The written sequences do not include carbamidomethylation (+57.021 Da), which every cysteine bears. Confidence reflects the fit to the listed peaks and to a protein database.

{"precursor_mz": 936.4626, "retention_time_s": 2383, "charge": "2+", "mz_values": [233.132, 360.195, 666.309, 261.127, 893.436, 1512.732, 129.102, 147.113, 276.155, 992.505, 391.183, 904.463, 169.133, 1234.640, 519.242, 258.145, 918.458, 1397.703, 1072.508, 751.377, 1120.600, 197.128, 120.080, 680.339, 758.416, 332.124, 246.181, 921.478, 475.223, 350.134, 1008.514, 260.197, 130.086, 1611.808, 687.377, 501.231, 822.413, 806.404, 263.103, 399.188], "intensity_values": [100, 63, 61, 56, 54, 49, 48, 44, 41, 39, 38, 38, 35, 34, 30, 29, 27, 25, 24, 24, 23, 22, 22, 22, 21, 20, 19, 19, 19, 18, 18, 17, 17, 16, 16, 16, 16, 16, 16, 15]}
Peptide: M[+15.9949]LVDYNKVNIFQDEK
Estimated confidence: 0.99
Close rivals: none
Molecular formula: C83H130N20O27S; Calculated monoisotopic mass: 1870.9135 Da; Precursor mass error: -1.5 ppm; Share of listed intensity explained: 73%; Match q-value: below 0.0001; Observed mass: 1870.911 Da; Order taken from the database: M1-L2, N9-I10
Fragment ions: 147.11 y1, 276.16 y2, 391.18 y3, 519.24 y4, 666.31 y5, 893.44 y7, 992.51 y8, 1120.60 y9, 1234.64 y10, 1397.70 y11, 1512.73 y12, 1611.81 y13, 806.40 y13^2, 261.13 b2, 360.20 b3, 475.22 b4, 129.10 y1-18, 130.09 y1-17, 258.15 y2-18, 501.23 y4-18, 197.13 b2-64, 233.13 a2, 904.46 precursor-64^2, 120.08 F immonium

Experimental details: The analysed material came from Prevotella intermedia ATCC 25611 = DSM 20706. Recorded for this sample: strain: ATCC 25611. The protease used was trypsin. These spectra were measured on Orbitrap Fusion Lumos.